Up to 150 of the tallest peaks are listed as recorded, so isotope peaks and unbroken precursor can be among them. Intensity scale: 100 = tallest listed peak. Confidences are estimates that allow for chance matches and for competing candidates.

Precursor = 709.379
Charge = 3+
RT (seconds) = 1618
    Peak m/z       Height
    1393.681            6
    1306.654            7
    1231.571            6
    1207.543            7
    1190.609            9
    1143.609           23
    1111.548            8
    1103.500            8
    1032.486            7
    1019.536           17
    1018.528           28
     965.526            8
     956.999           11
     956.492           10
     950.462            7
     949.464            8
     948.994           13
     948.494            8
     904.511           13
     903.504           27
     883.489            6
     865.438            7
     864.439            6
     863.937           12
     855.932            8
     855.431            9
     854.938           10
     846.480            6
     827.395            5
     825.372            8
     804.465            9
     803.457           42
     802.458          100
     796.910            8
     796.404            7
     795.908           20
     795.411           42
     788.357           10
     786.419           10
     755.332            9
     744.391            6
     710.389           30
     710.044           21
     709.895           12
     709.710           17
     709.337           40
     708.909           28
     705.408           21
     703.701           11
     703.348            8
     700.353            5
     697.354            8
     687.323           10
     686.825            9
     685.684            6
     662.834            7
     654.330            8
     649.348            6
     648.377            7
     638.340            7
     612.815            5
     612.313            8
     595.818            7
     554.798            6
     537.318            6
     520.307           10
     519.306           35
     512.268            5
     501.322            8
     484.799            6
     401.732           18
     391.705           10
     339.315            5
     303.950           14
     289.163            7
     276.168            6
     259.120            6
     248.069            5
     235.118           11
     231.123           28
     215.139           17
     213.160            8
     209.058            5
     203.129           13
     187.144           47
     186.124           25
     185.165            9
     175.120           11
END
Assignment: TLGKHPVSC[Carbamidomethyl]KDTPGFIVNR (prob. 99%)
Modifications: carbamidomethylation on C9; Calculated monoisotopic mass: 2125.1102 Da; Share of listed intensity explained: 58%; From protein: Hydroxyacyl-coenzyme A dehydrogenase, mitochondrial (Hadh, Q61425); Protein's organism: Mus musculus; Observed mass: 2125.115 Da
What each peak is: [(802.458, "y7"), (187.144, "a2"), (803.457, "y7 isotope"), (795.411, "y14++"), (519.306, "b5-H2O"), (1018.528, "y9"), (903.504, "y8"), (186.124, "internal GK"), (705.408, "y6"), (795.908, "y14++ isotope"), (401.732, "y7++"), (1019.536, "y9 isotope"), (215.139, "b2"), (904.511, "y8 isotope"), (863.937, "y15++"), (175.120, "y1"), (703.701, "parent-NH3+++"), (956.999, "y17++ isotope"), (235.118, "internal HP"), (956.492, "y17++"), (520.307, "b5-H2O isotope"), (786.419, "y14-H2O++"), (854.938, "y15-H2O++"), (804.465, "y7 2nd isotope"), (185.165, "internal IV-CO"), (612.313, "b11++"), (796.910, "y14++ 3rd isotope"), (501.322, "y4"), (654.330, "b12-NH3++"), (213.160, "internal IV"), (697.354, "y12++"), (796.404, "y14++ 2nd isotope"), (1306.654, "y11"), (662.834, "b12++"), (648.377, "y5"), (289.163, "y2"), (864.439, "y15++ isotope"), (1393.681, "y12"), (537.318, "b5"), (554.798, "b10++"), (248.069, "internal SC[Carbamidomethyl]"), (612.815, "b11++ isotope")]

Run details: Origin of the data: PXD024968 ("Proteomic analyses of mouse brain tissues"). Species sampled: Mus musculus. Protein digestion was performed with trypsin. MS2 spectra: HCD, acquired on Q Exactive HF.